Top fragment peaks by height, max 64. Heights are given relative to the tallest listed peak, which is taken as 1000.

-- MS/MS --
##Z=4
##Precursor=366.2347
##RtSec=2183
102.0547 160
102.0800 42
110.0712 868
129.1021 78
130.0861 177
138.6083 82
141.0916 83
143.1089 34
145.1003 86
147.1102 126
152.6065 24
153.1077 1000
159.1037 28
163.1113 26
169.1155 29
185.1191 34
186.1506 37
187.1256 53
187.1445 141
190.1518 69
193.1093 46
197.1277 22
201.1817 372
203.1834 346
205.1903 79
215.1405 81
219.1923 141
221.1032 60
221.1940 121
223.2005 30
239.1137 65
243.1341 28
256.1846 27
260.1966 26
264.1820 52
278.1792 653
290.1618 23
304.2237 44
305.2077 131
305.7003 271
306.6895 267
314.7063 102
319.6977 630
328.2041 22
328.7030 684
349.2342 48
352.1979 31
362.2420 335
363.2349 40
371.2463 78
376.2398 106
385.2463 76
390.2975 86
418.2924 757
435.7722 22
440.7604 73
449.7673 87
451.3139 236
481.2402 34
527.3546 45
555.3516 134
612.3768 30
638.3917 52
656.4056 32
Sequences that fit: {"[iTRAQ8plex]-IHTLELK[iTRAQ8plex]": "high"}
Modified residues: an iTRAQ 8-plex tag on the N-terminus and an iTRAQ 8-plex tag on K7
Molecular formula: C53[13C]14H116N16[15N]2O17
Error: -5.4 ppm
Share of listed intensity explained: 51%
Cleavages seen: 6 of 6
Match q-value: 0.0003
What each peak is: 451.3139: y1, 418.2924: b1, 555.3516: b2, 278.1792: b2²⁺, 656.4056: b3, 328.7030: b3²⁺, 385.2463: b4²⁺, 449.7673: b5²⁺, 638.3917: b3-H2O, 319.6977: b3-H2O²⁺, 376.2398: b4-H2O²⁺, 440.7604: b5-H2O²⁺, 390.2975: a1, 527.3546: a2, 221.1032: int HT-H2O, 239.1137: int HT, 243.1341: int LE, 352.1979: int HTL, 481.2402: int HTLE, 102.0547: immonium E, 110.0712: immonium H, 305.2077: cleaved tag

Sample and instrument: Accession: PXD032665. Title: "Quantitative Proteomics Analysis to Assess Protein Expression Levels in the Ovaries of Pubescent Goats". The analysed material came from Capra hircus. Experimental condition: strain: Anhui white goat; material: ovary; itraq mix: prepubertal and pubertal ovaries. Protein cleavage by trypsin. Spectra from Q Exactive HF.